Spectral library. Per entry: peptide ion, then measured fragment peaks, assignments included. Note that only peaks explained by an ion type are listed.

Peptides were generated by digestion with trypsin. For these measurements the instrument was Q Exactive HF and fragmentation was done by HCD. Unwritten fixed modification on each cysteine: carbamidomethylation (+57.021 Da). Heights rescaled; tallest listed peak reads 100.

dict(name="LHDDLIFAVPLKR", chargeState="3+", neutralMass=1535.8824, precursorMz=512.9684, mz=np.array([120.081, 175.119, 594.287, 707.370, 201.123, 683.456, 251.150, 830.526, 612.418, 481.206, 183.149, 219.112, 143.118, 496.326, 199.180, 566.293, 191.118, 854.443, 416.298, 925.477, 303.213, 211.144, 223.155, 197.128, 344.147, 286.187, 366.178, 169.133, 158.092, 253.092, 171.113, 679.381, 227.176, 229.119, 233.164, 261.158, 368.120, 339.240, 242.187, 457.232]), intensity=np.array([100, 32, 19, 14, 13, 12, 10, 10, 9, 8, 7, 7, 7, 7, 6, 6, 5, 5, 5, 5, 4, 4, 4, 3, 3, 3, 3, 3, 3, 3, 2, 2, 2, 2, 2, 2, 2, 2, 2, 2]), label=["immonium F", "y1", "b5", "b6", "int(DL-CO)", "y6", "b2", "y7", "y5", "b4", "int(PL-CO)", "int(FA)", "int(AV-CO)", "y4-NH3", "int(LI-CO)", "a5", "int(FA-CO)", "b7", "y3", "b8", "y2", "int(PL)", "a2", "int(VP)", "int(DDL)", "y2-NH3", "b3", "int(VP-CO)", "y1-NH3", "int(HD)", "int(AV)", "a6", "int(LI)", "int(DL)", "int(IF-CO)", "int(IF)", "int(HDD)", "int(PLK)", "int(LK)", "int(DDLI)"])
P(correct): 0.99

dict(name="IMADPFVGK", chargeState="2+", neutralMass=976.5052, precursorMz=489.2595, mz=np.array([129.102, 120.081, 217.137, 147.113, 547.325, 130.086, 245.130, 204.134, 733.388, 303.204, 864.427, 344.199, 186.124, 662.344]), intensity=np.array([100, 60, 59, 46, 33, 29, 23, 19, 13, 12, 9, 8, 5, 4]), label=["y1-H2O", "immonium F", "a2", "y1", "y5", "y1-NH3", "b2", "y2", "y7", "y3", "y8", "int(PFV)", "y2-H2O", "y6"])
P(correct): 0.99

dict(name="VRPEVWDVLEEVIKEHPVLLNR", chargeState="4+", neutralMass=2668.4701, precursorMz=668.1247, mz=np.array([159.092, 120.081, 581.342, 882.447, 711.455, 239.151, 482.273, 256.177, 175.119, 358.160, 848.512, 515.332, 372.178, 978.555, 977.554, 767.422, 471.245, 553.347, 1105.658, 395.206, 614.404, 739.427, 310.216, 402.248, 865.429]), intensity=np.array([100, 90, 71, 63, 41, 30, 30, 29, 27, 23, 22, 20, 20, 19, 17, 15, 15, 12, 11, 8, 8, 7, 6, 6, 6]), label=["immonium W", "b2-NH3²⁺", "b5", "b7", "y6", "b2-NH3", "b4", "b2", "y1", "int(EEV)", "y7", "y4", "int(LEE)", "y8+i", "y8", "b6", "int(VLEE)", "a5", "y9", "int(KEH)", "y5", "a6", "int(PVL)", "y3", "b7-NH3"])
P(correct): 0.99

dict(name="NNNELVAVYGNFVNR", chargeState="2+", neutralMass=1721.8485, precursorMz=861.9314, mz=np.array([1039.532, 120.081, 234.124, 869.428, 1138.600, 175.119, 136.076, 968.496, 229.093, 472.178, 706.362, 1251.686, 326.109, 455.151, 212.067, 343.134, 244.094, 214.119, 1380.731, 262.118, 568.234, 357.178, 1022.501, 667.302, 289.162, 158.093, 1494.771, 171.113, 852.406, 738.346, 143.118]), intensity=np.array([100, 70, 68, 60, 58, 43, 37, 36, 35, 32, 29, 28, 18, 16, 14, 13, 12, 12, 12, 10, 10, 9, 8, 7, 7, 7, 7, 6, 6, 6, 6]), label=["y9", "immonium F", "int(NF-CO)", "y7", "y10", "y1", "immonium Y", "y8", "b2", "b4", "y6", "y11", "b3-NH3", "b4-NH3", "b2-NH3", "b3", "int(NE)", "int(VN)", "y12", "int(NF)", "b5-NH3", "int(NEL)", "y9-NH3", "b6-NH3", "y2", "y1-NH3", "y13", "int(VA)", "y7-NH3", "b7-NH3", "int(VA-CO)"])
P(correct): 0.99

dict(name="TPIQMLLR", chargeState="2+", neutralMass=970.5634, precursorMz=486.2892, mz=np.array([183.149, 660.386, 171.113, 773.469, 175.119, 532.329, 199.108, 211.144, 401.288, 870.527, 643.359, 339.204, 288.204, 158.093, 294.183, 373.188, 312.193, 242.151, 181.097, 271.177]), intensity=np.array([100, 95, 75, 59, 52, 36, 33, 20, 13, 12, 12, 12, 8, 6, 6, 6, 5, 5, 5, 5]), label=["int(PI-CO)", "y5", "a2", "y6", "y1", "y4", "b2", "int(PI)", "y3", "y7", "y5-NH3", "int(PIQ)", "y2", "y1-NH3", "b3-H2O", "int(IQM)", "b3", "int(IQ)", "b2-H2O", "y2-NH3"])
P(correct): 0.99

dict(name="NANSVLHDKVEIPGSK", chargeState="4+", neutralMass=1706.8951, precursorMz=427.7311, mz=np.array([388.220, 129.102, 147.113, 291.167, 158.092, 194.613, 130.086, 234.146, 169.061, 242.114, 186.087, 370.209, 216.135, 501.305, 555.302, 972.536, 729.418, 366.178, 381.189, 857.517, 273.157, 283.104]), intensity=np.array([100, 56, 29, 27, 25, 21, 19, 17, 16, 13, 10, 10, 9, 8, 6, 6, 6, 4, 4, 3, 3, 3]), label=["y4", "y1-H2O", "y1", "y3", "a2", "y4²⁺", "y1-NH3", "y2", "b2-NH3", "int(PGS)", "b2", "y4-H2O", "y2-H2O", "y5", "y10²⁺", "y9", "y7", "int(LHD)", "int(HDK)", "y8", "y3-H2O", "b3-NH3"])
P(correct): 0.99